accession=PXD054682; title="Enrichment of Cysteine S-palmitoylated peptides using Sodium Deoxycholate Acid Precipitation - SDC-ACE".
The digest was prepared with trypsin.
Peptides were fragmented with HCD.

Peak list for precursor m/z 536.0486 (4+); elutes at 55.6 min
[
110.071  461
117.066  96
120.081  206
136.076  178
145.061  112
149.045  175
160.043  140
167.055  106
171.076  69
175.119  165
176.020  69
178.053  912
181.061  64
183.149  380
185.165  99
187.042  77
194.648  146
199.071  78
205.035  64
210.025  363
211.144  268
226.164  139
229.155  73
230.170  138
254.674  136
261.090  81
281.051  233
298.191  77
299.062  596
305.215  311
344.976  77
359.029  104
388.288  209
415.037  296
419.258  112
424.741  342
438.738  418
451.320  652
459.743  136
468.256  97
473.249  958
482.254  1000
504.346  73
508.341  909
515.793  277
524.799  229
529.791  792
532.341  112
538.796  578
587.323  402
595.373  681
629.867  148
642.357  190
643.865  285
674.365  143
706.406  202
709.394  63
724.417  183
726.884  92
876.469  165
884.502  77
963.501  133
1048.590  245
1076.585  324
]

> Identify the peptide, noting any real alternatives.
LVERGSPHSLPLMESGK(tmtpro)
Match probability: 0.99
Alternative assignments: none close

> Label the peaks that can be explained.
110.071 imm. H, 117.066 int. GS-CO, 145.061 int. GS, 183.149 int. LP-CO, 185.165 a2, 211.144 int. LP, 226.164 y1++, 254.674 y2++, 261.090 int. ME, 298.191 y3++, 305.215 cleaved tag, 438.738 b8++, 451.320 y1, 468.256 y10+++, 473.249 b9-H2O++, 482.254 b9++, 508.341 y2, 529.791 b10-H2O++, 538.796 b10++, 587.323 b11++, 595.373 y3, 642.357 b6, 643.865 b12++, 706.406 y4-H2O, 724.417 y4, 876.469 b8, 963.501 b9, 1048.590 a10, 1076.585 b10

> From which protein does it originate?
Disco-interacting protein 2 homolog A (Dip2a, Q8BWT5, Mus musculus), residues 1299 to 1315; it is shared, with other genes numbering 1.

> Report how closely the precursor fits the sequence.
By calculation the m/z is 536.0482, which means an error of +0.8 ppm.

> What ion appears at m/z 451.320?
What appears at m/z 451.320 is y1, namely the last residue (K), charge 1+.

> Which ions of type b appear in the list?
b6, b8, b9, b10, b11 and b12.